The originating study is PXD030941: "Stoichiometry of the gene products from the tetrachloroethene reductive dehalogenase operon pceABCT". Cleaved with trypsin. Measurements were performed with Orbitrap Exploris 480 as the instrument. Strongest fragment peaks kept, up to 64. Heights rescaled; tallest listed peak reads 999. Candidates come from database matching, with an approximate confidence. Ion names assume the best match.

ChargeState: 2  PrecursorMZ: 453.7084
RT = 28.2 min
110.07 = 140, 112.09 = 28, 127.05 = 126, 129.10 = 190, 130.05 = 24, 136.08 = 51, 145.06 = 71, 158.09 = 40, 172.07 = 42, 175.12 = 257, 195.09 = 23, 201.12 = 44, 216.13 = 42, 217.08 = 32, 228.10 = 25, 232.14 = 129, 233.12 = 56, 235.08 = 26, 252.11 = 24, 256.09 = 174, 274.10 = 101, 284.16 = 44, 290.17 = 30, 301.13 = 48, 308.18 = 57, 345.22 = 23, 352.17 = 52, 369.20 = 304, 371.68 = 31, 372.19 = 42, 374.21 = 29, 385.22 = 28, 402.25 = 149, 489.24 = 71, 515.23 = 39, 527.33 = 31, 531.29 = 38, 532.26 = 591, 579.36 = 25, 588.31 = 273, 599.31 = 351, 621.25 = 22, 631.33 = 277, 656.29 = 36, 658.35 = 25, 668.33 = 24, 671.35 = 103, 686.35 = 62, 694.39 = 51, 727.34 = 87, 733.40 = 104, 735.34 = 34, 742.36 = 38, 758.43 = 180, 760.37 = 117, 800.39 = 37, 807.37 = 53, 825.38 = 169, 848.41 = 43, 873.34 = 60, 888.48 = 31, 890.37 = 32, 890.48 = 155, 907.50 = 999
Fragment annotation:
- y(1), 175.12
- y(3), 345.22
- y(4), 402.25
- y(5), 531.29
- y(6), 588.31
- y(7), 735.34
- b(2), 172.07
- y(1)-NH3, 158.09
- y(4)-NH3, 385.22
- y(7)-CH4SO, 671.35
- imm R-NH3, 112.09
Possible sequences:
1. GNM(ox)GEGAVR, 0.90
PTMs: oxidation on M3; Elemental formula: C34H59N13O14S; Bonds covered: 6 of 8; Measured neutral mass: 905.402 Da; Specificity: one end was not made by the enzyme; Residues the ladder does not order: G1-N2, A7-V8